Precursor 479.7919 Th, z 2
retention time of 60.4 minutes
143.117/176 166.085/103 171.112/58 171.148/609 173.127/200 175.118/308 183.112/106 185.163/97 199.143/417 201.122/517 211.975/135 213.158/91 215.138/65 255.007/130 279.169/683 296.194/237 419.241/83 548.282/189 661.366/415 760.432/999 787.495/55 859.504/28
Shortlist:
1) VVVLQ[Deamidated]MLR, 0.99
Calculated mass: 957.5681 Da
Mass error: +1.2 ppm
Bond coverage: 6 of 7
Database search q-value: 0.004
Fragment ions: [(175.118, "y1"), (419.241, "y3"), (548.282, "y4"), (661.366, "y5"), (760.432, "y6"), (859.504, "y7"), (199.143, "b2"), (171.148, "a2"), (185.163, "int VL-CO"), (213.158, "int VL")]

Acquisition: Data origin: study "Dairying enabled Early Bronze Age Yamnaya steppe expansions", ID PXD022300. Experimental condition: organism: Homo sapiens; material: dental calculus (ancient). Cleaved with trypsin. Instrument | Q Exactive HF.